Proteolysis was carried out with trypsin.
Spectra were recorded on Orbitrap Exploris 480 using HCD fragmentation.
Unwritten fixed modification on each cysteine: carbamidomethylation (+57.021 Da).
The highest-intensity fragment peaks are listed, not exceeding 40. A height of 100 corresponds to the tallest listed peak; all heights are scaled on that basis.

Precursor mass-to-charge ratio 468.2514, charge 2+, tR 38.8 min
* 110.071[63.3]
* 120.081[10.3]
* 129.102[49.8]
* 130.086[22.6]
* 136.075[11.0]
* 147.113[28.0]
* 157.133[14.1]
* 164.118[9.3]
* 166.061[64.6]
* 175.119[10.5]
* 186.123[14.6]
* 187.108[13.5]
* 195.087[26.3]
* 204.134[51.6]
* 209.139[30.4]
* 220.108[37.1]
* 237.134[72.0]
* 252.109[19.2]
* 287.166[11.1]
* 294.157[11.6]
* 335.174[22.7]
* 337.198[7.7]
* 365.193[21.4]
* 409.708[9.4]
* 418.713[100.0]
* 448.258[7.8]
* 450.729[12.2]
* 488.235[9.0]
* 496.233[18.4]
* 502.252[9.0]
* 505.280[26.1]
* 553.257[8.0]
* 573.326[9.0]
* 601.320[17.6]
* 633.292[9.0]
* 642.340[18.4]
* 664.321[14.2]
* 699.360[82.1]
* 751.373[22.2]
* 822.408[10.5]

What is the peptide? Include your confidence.
1) VHGHGLMGK (fairly high, 90%)

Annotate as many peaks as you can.
110.071 = Imm-H | 129.102 = y1-H2O | 130.086 = y1-NH3 | 147.113 = y1 | 186.123 = y2-H2O | 187.108 = y2-NH3 | 195.087 = internal HG | 204.134 = y2 | 209.139 = a2 | 237.134 = b2 | 252.109 = internal GHG | 294.157 = b3 | 335.174 = y3 | 365.193 = internal GHGL | 418.713 = y8^2 | 448.258 = y4 | 488.235 = b5 | 505.280 = y5 | 573.326 = a6 | 601.320 = b6 | 642.340 = y6 | 699.360 = y7

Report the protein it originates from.
11S globulin (DARMORV10_A10P02410.1, A0A817AT64, Brassica napus), residues 106 to 114 (not unique: other genes encoding it, 1).

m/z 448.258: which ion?
Peak m/z 448.258 -> y4: the last 4 residues (LMGK), charge 1+.